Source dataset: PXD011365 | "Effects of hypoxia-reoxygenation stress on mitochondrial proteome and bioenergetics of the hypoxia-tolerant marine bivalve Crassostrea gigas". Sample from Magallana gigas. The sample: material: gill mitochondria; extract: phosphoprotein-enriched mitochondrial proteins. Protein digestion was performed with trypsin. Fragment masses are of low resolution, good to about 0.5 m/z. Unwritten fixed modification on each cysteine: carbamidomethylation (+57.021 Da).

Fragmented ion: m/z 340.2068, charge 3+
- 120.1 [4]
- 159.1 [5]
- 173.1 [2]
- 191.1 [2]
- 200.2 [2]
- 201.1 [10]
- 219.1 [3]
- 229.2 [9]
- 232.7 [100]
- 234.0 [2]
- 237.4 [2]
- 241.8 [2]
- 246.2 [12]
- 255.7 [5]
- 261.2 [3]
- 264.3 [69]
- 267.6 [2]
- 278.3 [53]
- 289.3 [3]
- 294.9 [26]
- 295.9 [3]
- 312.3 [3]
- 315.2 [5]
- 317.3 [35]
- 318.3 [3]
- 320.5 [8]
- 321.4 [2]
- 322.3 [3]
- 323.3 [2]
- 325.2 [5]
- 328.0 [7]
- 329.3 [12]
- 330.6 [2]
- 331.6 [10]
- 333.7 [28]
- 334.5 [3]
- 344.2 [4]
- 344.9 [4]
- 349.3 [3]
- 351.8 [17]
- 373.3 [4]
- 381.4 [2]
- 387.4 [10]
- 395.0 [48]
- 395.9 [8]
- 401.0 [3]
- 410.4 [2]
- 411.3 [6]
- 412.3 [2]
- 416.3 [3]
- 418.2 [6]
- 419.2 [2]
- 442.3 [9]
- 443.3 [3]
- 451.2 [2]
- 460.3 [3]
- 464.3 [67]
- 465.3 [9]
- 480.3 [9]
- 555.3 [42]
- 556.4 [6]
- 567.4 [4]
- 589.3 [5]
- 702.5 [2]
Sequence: AKELIFAAR [99%]
Molecular formula: C47H79N13O12; Calculated monoisotopic mass: 1017.5971 Da; Precursor mass error: +1.4 ppm; Observed mass: 1017.599 Da; Order not fixed by the main ion series: A1-K2, A8-R9
Assigned peaks: [(120.1, "Imm-F"), (200.2, "b(2)"), (229.2, "y(2)-NH3"), (232.7, "y(4)++"), (246.2, "y(2)"), (278.3, "b(5)++"), (289.3, "y(5)++"), (317.3, "y(3)"), (329.3, "b(3)"), (351.8, "b(6)++"), (387.4, "b(7)++"), (410.4, "y(7)++"), (442.3, "b(4)"), (443.3, "b(4) 13C"), (464.3, "y(4)"), (465.3, "y(4) 13C"), (555.3, "b(5)"), (556.4, "b(5) 13C"), (702.5, "b(6)")]